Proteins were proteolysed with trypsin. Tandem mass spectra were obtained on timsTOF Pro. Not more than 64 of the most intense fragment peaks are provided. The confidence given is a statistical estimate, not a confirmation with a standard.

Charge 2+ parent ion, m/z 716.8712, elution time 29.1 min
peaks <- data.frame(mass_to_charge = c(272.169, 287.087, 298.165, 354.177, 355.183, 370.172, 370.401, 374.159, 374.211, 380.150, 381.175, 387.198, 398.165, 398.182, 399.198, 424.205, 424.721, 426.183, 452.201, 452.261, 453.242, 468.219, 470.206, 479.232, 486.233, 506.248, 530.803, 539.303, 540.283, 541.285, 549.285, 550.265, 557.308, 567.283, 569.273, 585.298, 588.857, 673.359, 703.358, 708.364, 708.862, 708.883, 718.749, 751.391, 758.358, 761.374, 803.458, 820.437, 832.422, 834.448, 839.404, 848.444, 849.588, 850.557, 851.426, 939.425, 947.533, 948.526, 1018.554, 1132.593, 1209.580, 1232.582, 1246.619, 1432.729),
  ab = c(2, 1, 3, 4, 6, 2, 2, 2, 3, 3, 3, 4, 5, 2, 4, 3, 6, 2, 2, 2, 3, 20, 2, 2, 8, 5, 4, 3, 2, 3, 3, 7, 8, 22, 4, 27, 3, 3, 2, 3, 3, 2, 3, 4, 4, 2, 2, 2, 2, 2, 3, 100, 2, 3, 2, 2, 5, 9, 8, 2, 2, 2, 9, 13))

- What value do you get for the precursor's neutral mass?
  That works out to 1431.728 Da: (m/z − 1.00728) × 2.

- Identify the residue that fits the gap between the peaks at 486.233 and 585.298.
  With a residue mass of 99.068, valine (V) matches the gap of 99.065.

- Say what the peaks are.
  751.39: y7, 848.44: y8 +P, 424.72: y8++, 947.53: y9 +V, 1018.55: y10 +A, 1132.59: y11 +N, 1246.62: y13 +GG, 673.36: y14++ +V, 486.23: b6, 585.30: b7 +V, 398.17: b5-NH3, 468.22: b6-H2O, 567.28: b7-H2O, 708.36: precursor-NH3++, 1432.73: precursor, 708.86: precursor-NH3++ isotope

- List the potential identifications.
    SVGGNAVPTTSSISR	almost certain, 99%

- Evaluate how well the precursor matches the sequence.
  Calculation gives m/z 716.8732, hence an error of -2.7 ppm.

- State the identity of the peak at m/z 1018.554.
  m/z 1018.554 is identified as y10, representing the last 10 residues (AVPTTSSISR), charge 1+.

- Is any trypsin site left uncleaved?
  None present.